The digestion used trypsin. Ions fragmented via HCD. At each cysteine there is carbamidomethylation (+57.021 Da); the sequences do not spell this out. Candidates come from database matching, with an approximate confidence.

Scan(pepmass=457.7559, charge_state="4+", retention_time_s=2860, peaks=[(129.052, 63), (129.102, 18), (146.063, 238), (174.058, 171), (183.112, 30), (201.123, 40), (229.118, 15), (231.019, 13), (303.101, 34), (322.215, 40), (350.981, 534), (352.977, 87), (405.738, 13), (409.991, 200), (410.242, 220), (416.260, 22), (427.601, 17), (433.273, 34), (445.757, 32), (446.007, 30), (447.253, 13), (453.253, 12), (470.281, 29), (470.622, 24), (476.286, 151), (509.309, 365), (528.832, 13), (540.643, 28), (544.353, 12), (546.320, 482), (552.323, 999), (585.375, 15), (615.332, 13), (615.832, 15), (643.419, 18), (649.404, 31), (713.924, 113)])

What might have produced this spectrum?
[Acetyl]-MEVEQLRKEVKLQR
P(correct): 0.99

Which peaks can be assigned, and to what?
| m/z | ion |
|---|---|
| 416.260 | y3 |
| 544.353 | y4 |
| 643.419 | y5 |
| 322.215 | y5(2+) |
| 528.832 | y8(2+) |
| 585.375 | y9(2+) |
| 649.404 | y10(2+) |
| 433.273 | y10(3+) |
| 713.924 | y11(2+) |
| 476.286 | y11(3+) |
| 509.309 | y12(3+) |
| 552.323 | y13(3+) |
| 174.058 | b1 |
| 303.101 | b2 |
| 146.063 | a1 |
| 453.253 | p-18(4+) |
| 201.123 | internal EV-28 |
| 229.118 | internal EV |

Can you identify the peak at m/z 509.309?
m/z 509.309 represents y12(3+), namely the last 12 residues (VEQLRKEVKLQR), charge 3+.

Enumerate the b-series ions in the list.
b1 and b2.

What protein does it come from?
Guanine nucleotide-binding protein G(I)/G(S)/G(O) subunit gamma-11 (GNG11, P61952), residues 17 to 30.